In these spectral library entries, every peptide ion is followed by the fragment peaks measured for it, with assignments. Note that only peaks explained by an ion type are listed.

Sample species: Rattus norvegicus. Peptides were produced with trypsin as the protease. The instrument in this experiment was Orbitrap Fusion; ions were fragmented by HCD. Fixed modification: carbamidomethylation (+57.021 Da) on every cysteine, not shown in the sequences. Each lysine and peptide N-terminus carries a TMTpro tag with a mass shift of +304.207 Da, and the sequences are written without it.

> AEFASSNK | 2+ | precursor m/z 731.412
305.214 96 whole tag
348.257 39 a(1)
376.252 94 b(1)
451.320 64 y(1)
477.299 21 a(2)
505.294 100 b(2)
548.337 6 y(2)-NH3
565.363 45 y(2)
624.368 29 a(3)
652.362 63 b(3)
652.395 47 y(3)
695.404 13 a(4)
721.417 5 y(4)-H2O
722.404 8 precursor-H2O++
723.400 74 b(4)
739.427 62 y(4)
782.436 6 a(5)
792.421 9 b(5)-H2O
810.430 29 b(5)
810.465 38 y(5)
879.453 9 b(6)-H2O
897.462 19 b(6)
957.532 41 y(6)
983.512 6 a(7)
1011.506 22 b(7)
1086.575 19 y(7)
Confidence in the match: 99%

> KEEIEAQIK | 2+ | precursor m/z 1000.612
305.214 53 whole tag
451.320 100 y(1)
564.404 14 y(2)
692.460 11 y(3)
718.914 13 b(7)++
737.516 21 b(1)
763.498 16 y(4)
866.561 19 b(2)
892.541 13 y(5)
995.601 24 b(3)
1108.683 17 b(4)
1237.726 26 b(5)
1308.763 18 b(6)
1436.829 10 b(7)
1549.898 10 b(8)
Confidence in the match: 99%